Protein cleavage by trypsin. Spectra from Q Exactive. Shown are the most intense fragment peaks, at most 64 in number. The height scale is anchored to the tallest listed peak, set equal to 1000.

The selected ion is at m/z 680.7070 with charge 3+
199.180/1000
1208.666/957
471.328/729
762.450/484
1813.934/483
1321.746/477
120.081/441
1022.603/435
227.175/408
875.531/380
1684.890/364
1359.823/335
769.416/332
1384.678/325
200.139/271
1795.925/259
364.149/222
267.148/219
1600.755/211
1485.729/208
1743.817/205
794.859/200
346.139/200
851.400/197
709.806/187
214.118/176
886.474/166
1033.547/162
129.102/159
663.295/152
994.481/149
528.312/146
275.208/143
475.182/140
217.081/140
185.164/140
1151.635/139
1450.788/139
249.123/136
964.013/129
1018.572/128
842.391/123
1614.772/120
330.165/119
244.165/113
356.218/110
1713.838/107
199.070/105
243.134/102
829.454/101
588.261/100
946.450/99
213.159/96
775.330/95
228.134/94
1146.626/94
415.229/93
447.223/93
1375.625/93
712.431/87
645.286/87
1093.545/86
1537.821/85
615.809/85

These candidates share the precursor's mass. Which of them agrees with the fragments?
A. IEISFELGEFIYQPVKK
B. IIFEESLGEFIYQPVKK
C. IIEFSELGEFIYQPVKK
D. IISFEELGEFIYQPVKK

Selected: C, IIEFSELGEFIYQPVKK.

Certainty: 99%
Peak assignments:
a2	199.180
y10	1208.666
y4	471.328
y6	762.450
y15	1813.934
y11	1321.746
Imm-F	120.081
y8	1022.603
b2	227.175
y7	875.531
y14	1684.890
y13^2	769.416
y15-H2O	1795.925
int. EFS	364.149
int. EFS-H2O	346.139
y1-H2O	129.102
y2	275.208
int. SE	217.081
y9	1151.635
y12	1450.788
y16^2	964.013
int. SEL	330.165
b3	356.218
int. SE-H2O	199.070
int. IE	243.134
int. LGEF	447.223
y13	1537.821